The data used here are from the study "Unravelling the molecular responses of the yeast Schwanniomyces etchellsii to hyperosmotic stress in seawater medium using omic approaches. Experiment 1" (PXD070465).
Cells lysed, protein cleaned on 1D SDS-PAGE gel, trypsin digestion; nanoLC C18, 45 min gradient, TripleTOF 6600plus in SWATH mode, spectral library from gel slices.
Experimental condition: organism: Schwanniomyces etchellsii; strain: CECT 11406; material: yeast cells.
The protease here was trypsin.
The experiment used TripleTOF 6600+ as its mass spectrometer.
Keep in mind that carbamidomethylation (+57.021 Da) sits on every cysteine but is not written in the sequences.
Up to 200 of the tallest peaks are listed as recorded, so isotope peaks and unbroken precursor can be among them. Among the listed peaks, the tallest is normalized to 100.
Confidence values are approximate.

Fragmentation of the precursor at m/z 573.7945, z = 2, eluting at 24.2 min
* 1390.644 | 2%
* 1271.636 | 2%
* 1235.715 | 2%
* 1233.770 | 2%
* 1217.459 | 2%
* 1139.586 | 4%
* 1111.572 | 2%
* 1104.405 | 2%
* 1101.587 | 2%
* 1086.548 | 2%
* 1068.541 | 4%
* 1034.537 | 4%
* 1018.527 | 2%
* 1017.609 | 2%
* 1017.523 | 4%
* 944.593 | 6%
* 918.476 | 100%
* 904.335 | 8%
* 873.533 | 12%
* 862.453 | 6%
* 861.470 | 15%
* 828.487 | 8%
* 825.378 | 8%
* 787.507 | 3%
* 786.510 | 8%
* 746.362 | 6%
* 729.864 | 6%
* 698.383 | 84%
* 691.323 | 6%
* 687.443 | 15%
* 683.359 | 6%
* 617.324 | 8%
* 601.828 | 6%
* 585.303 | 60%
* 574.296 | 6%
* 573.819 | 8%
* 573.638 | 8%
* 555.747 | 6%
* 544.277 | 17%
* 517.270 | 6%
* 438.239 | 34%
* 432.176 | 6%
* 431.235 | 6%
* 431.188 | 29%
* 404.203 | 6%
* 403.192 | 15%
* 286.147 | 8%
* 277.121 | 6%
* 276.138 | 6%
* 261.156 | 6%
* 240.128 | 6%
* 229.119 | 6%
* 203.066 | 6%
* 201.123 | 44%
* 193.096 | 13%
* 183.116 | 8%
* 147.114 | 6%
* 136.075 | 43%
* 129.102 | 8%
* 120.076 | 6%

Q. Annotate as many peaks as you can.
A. 147.114 [y1+ +K], 438.239 [y4+ +GAY], 585.303 [y5+ +F], 698.383 [y6+ +L], 861.470 [y7+ +Y], 431.235 [y7++], 918.476 [y8+ +G], 1017.523 [y9+ +V], 229.119 [b2+ +EV], 129.102 [y1-H2O+], 431.188 [b4-H2O+], 544.277 [b5-H2O+], 201.123 [a2+], 136.075 [Imm-Y], 1018.527 [y9+ isotope]

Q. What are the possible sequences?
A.
1. EVGYLFGAYK: 99%